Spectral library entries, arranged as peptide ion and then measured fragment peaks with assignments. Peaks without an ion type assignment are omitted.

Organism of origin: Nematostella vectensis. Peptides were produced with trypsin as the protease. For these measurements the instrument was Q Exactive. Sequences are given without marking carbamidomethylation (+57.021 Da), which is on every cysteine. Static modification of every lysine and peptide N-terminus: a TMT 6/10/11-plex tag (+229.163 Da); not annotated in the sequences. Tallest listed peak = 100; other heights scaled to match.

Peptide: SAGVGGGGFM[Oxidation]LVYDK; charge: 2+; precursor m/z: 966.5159
120.0806 9 imm. F
136.0752 10 imm. Y
230.1692 100 cleaved tag
289.2061 6 a1
317.2006 15 b1
360.2433 7 a2
376.2741 74 y1
388.2379 13 b2
445.2592 22 b3
491.3013 9 y2
516.3332 15 a4
544.3282 17 b4
601.3474 9 b5
654.3631 23 y3
658.3671 5 b6
715.3884 6 b7
753.4305 12 y4
772.4077 10 b8
866.5118 6 y5
891.4852 15 a9
919.4812 7 b9
949.5507 6 y6-CH4SO
1002.5131 8 b10-CH4SO
1066.5083 4 b10
1115.6008 13 b11-CH4SO
1210.6530 4 y9-CH4SO
1214.6682 10 b12-CH4SO
1324.7019 12 y11-CH4SO
1492.7565 13 b14-CH4SO
1551.8260 3 y14-CH4SO
Confidence in the match: firm, 99%

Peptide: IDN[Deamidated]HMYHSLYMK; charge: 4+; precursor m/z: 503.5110
104.0528 16 imm. M
110.0712 100 imm. H
136.0752 63 imm. Y
207.0869 5 internal-HS-H2O
225.0973 7 internal-HS
230.1694 29 cleaved tag
253.0918 3 internal-N[Deamidated]H
273.1335 6 internal-YH-CO
301.1283 5 internal-YH
315.2574 3 a1
343.2531 6 b1
370.1494 2 internal-YHS-H2O
376.2743 59 y1
388.1590 5 internal-YHS
412.2007 3 b5-H2O²⁺
432.1677 3 internal-HMY
458.2794 21 b2
507.3146 61 y2
573.3058 28 b3
662.3203 3 b9-H2O²⁺
670.3772 33 y3
682.3693 10 a4
710.3644 41 b4
783.4570 3 y4
813.4059 4 a5
841.4051 32 b5
870.4904 3 y5
976.4731 11 a6
1004.4666 28 b6
1113.5303 39 a7
1141.5250 29 b7
1200.5614 13 a8
1210.5482 42 b8-H2O
1228.5573 20 b8
Confidence in the match: firm, 99%